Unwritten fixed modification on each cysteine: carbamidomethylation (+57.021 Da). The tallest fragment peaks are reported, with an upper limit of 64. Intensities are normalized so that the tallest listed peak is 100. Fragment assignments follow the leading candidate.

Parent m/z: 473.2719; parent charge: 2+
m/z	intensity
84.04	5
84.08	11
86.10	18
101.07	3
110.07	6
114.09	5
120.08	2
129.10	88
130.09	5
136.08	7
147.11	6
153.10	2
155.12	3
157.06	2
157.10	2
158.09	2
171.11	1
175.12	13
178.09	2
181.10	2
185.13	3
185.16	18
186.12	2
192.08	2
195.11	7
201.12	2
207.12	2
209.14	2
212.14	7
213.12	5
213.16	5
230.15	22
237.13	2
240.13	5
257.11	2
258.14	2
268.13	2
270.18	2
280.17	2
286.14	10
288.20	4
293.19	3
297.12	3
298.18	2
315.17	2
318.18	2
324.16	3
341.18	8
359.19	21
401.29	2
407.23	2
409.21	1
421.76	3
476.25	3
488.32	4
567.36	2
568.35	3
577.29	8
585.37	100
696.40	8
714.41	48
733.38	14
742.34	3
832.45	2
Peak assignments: 147.11 [y1] | 318.18 [y3] | 476.25 [y5] | 577.29 [y6] | 733.38 [y8] | 832.45 [y9] | 213.16 [b2] | 270.18 [b3] | 129.10 [y1-H2O] | 130.09 [y1-NH3] | 186.12 [y2-H2O] | 185.16 [a2] | 84.08 [K-NH3 immonium] | 86.10 [L/I immonium]
Call: LVGVTGTNGK (high)
Modifications: none
Molecular formula: C40H72N12O14
Monoisotopic mass: 944.5291 Da
Backbone bonds with an ion: 7 of 9
Protein: UDP-N-acetylmuramoyl-L-alanyl-D-glutamate--2,6-diaminopimelate ligase (murE, A0A2M8MBC5)
Order not fixed by the main ion series: G6-T7, N8-G9
Probable second peptide in the scan: TKEPSLLR/2 at m/z 472.28, with 175.12 [y1] | 230.15 [b2] | 288.20 [y2] | 359.19 [b3] | 401.29 [y3] | 488.32 [y4] | 585.37 [y5] | 714.41 [y6]

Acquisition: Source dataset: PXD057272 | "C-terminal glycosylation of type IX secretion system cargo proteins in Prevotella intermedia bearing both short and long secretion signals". Origin (species): Prevotella intermedia ATCC 25611 = DSM 20706. Experimental condition: strain: ATCC 25611; medium: brain-heart infusion and tryptic soy broth with hemin, vitamin K and cysteine; time: 24 h growth. The digestion used trypsin. The data come from Orbitrap Fusion Lumos.